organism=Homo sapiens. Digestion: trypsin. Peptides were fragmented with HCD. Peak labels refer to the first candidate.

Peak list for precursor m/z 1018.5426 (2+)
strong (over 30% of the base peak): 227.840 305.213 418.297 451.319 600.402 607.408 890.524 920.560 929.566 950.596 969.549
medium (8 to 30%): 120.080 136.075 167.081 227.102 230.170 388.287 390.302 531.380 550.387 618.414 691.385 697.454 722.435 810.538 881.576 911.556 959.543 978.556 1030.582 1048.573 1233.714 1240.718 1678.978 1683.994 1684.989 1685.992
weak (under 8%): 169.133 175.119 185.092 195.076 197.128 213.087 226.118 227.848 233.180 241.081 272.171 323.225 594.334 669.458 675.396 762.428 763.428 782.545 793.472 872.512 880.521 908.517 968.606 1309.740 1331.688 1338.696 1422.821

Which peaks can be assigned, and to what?
451.319	y1
550.387	y2
607.408	y3
722.435	y4
793.472	y5
890.524	y6
1338.696	y10
418.297	b1
531.380	b2
908.517	b5
872.512	y6-H2O
959.543	y7-H3PO4
1030.582	y8-H3PO4
1240.718	y10-H3PO4
600.402	b3-H3PO4
697.454	b4-H3PO4
810.538	b5-H3PO4
881.576	b6-H3PO4
1048.573	b7-H3PO4
1331.688	b10-H3PO4
390.302	a1
880.521	a5
969.549	p-H3PO4++
305.213	tag ion

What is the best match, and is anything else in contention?
[TMTpro]-LIS[Phospho]PLAS[Phospho]PADGVK[TMTpro], very strong

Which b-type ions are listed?
b1, b2 and b5.

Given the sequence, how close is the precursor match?
The deviation from the calculated m/z of 1018.5399 is +2.6 ppm.